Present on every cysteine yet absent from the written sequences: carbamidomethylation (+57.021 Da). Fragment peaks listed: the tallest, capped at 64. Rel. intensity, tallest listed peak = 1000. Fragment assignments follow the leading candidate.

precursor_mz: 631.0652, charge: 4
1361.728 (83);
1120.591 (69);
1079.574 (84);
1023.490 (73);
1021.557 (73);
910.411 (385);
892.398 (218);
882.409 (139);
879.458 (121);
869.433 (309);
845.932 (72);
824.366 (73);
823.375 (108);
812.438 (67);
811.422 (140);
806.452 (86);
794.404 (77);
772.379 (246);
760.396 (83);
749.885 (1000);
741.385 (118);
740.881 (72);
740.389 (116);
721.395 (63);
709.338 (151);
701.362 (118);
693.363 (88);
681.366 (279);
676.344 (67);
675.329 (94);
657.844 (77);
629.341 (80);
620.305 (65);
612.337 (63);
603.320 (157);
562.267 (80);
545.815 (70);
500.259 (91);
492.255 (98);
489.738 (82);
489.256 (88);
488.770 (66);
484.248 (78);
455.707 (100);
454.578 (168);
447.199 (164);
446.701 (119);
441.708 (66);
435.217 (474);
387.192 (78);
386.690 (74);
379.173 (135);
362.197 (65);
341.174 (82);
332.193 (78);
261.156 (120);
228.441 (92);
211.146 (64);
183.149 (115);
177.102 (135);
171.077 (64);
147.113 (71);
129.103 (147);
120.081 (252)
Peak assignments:
Imm-F 120.081
y1-H2O+ 129.103
y1+ 147.113
internal LP-CO 183.149
internal LP 211.146
y2+ 261.156
y3+ 332.193
internal PSGH 379.173
b7-H2O++ 446.701
b7-NH3++ 447.199
b7++ 455.707
internal PSGHI 492.255
y14+++ 500.259
b4+ 562.267
y11++ 629.341
y12++ 657.844
y13++ 701.362
b5+ 709.338
y6+ 721.395
y14-H2O++ 740.881
y14-H2O++ isotope 741.385
y14++ 749.885
b6+ 823.375
y8+ 879.458
a7+ 882.409
b7-H2O+ 892.398
b7+ 910.411
b8+ 1023.490
y10+ 1120.591
Candidate: FREEFNSLPSGHIQGTFELANK - very high
Molecular formula: C113H169N31O35
Error: -3.2 ppm
Share of listed intensity explained: 52%
Bond coverage: 14 of 21

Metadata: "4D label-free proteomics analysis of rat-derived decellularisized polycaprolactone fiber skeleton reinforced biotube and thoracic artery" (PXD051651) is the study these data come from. This sample is of Rattus norvegicus origin. Experimental condition: material: decellularized polycaprolactone fiber reinforced biotube. The sample was digested using trypsin. Instrument used: Orbitrap Fusion. Fragmentation used: HCD.